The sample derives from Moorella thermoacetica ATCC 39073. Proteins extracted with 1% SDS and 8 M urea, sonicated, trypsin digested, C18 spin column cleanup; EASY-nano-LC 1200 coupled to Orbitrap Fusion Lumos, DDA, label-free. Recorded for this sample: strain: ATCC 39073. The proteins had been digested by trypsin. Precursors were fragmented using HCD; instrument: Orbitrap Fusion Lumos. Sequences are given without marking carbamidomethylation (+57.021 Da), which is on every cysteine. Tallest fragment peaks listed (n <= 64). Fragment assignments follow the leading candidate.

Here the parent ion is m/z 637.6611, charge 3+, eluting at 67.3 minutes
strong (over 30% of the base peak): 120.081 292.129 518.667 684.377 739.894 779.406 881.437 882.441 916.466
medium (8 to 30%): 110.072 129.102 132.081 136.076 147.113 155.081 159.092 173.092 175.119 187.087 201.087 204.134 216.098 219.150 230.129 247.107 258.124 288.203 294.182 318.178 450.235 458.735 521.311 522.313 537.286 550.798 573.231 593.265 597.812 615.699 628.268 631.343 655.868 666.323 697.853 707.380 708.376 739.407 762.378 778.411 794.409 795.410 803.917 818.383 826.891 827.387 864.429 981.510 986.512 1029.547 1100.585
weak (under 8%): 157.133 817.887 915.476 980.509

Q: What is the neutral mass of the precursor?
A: 1909.961 Da, the result of (m/z minus 1.00728) times 3.

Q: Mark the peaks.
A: y1 (175.119), y4 (537.286), y5 (666.323), y6 (779.406), y7 (916.466), y7++ (458.735), y8 (1029.547), y9 (1100.585), y9++ (550.798), y11++ (655.868), y12++ (684.377), b2 (201.087), b9 (882.441), y6-NH3 (762.378), y13-H2O++ (739.407), y13-NH3++ (739.894), y14-NH3++ (803.917), b9-H2O (864.429), a2 (173.092), internal GP (155.081), internal SQ (216.098), imm. H (110.072), imm. F (120.081)

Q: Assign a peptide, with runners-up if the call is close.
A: AESQQGPLAIHLEFQSR
Reliability: very high

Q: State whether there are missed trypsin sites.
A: Zero.

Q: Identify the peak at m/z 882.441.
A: The annotation at m/z 882.441 is b9, which stands for the first 9 residues (AESQQGPLA), charge 1+.

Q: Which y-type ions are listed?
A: y1, y4, y5, y6, y7, y8, y9, y11 and y12.